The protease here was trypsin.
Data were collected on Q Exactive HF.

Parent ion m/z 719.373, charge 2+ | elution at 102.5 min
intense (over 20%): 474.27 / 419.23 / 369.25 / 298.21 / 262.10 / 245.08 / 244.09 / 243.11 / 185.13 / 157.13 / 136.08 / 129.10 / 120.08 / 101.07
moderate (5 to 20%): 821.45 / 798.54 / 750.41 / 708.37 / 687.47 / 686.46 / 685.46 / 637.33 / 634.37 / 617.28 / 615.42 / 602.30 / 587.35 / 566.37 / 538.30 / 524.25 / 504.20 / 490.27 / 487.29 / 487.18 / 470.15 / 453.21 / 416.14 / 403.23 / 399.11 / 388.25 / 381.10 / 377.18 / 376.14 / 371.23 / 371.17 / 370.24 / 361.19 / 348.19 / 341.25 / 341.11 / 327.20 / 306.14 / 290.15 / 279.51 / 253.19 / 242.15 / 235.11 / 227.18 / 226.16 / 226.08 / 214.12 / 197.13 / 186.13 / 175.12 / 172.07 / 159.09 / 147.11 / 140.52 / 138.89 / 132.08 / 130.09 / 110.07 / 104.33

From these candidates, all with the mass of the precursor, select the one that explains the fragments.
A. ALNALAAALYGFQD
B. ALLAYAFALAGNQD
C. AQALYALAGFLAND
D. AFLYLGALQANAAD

B; ALLAYAFALAGNQD. Match counts for b and y ions: 2 for A, 9 for B, 0 for C and 0 for D.

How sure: very strong
Identified fragments: {"136.08": "imm Y", "185.13": "b2", "298.21": "b3", "120.08": "imm F", "157.13": "a2", "262.10": "y2", "369.25": "b4", "245.08": "y2-NH3", "419.23": "int LAYA", "244.09": "y2-H2O", "101.07": "imm Q", "243.11": "int NQ", "821.45": "b8", "376.14": "y3", "348.19": "int LAY", "504.20": "y5", "487.18": "y5-NH3", "750.41": "b7", "172.07": "int GN", "403.23": "int AFAL", "227.18": "int LL", "235.11": "int AY", "453.21": "int AYAF", "416.14": "y4-NH3", "371.17": "int AGNQ", "306.14": "int AYA", "617.28": "y6", "290.15": "int AFA", "242.15": "int LAG"}